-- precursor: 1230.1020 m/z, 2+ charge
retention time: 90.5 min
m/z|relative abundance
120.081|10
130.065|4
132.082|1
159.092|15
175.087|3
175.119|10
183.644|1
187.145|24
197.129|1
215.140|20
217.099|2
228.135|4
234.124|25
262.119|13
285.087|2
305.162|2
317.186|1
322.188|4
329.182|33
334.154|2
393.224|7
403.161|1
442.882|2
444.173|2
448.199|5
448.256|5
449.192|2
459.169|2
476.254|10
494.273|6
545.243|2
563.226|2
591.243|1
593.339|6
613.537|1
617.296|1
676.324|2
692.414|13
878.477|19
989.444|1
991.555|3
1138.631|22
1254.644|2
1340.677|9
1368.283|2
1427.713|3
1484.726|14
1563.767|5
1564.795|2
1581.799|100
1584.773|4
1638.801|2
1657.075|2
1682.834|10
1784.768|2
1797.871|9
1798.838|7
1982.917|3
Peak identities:
175.119: y1 +R
322.188: y2 +F
393.224: y3 +A
494.273: y4 +T
593.339: y5 +V
692.414: y6 +V
878.477: y8 +GE
991.555: y9 +I
1138.631: y10 +F
1340.677: y12 +SD
1427.713: y13 +S
1484.726: y14 +G
1581.799: y15 +P
1682.834: y16 +T
1797.871: y17 +D
215.140: b2 +TI
329.182: b3 +N
476.254: b4 +F
305.162: y2-NH3
1563.767: y15-H2O
1564.795: y15-NH3
197.129: b2-H2O
187.145: a2
448.256: a4
228.135: internal IN
234.124: internal NF-CO
262.119: internal NF
334.154: internal FW
403.161: internal WDT
444.173: internal PGSSD
448.199: internal NFW
563.226: internal NFWD
591.243: internal PGSSDF
120.081: F immonium
159.092: W immonium
Best candidate: TINFWDTPGSSDFIGEVVTAFR
Confidence: 99%
Runners-up: none
Modifications: none | Calculated mass: 2458.1805 Da | Mass error: +3.6 ppm | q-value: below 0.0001 | Order taken from the database: T1-I2, S11-D12, G15-E16

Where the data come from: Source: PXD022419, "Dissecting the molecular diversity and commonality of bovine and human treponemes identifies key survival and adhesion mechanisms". The sample: material: cell pellet. Peptides were generated by digestion with trypsin. Instrument of acquisition: Q Exactive.